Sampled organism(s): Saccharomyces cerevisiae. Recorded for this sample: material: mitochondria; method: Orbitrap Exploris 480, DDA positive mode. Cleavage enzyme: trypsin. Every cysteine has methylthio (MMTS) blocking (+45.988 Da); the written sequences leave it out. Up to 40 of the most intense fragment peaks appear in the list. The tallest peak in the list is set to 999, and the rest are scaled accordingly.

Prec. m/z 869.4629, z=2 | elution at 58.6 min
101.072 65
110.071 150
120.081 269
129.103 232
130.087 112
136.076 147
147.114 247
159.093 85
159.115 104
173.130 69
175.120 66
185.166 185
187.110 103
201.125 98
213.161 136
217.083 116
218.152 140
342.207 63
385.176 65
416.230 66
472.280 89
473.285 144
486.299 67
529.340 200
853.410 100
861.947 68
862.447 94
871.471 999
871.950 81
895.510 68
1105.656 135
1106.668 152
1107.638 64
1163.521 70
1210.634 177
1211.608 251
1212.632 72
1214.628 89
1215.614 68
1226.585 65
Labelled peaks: immonium H 110.07, immonium F 120.08, y1-H2O 129.10, y1-NH3 130.09, y1 147.11, a2 173.13, b2 201.13, y2 218.15, y5 529.34
Likeliest peptide: LSGDFNPLHIDPTLAK [0.90]
PTMs: none
Theoretical neutral mass: 1736.9097 Da
Precursor mass error: +0.9 ppm
Intensity explained: 27%
Bonds covered: 4 of 15
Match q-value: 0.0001
Taxon: Saccharomyces cerevisiae
Precursor neutral mass: 1736.911 Da
Residues the ladder does not order: L1-S2, G3-D11, P12-L14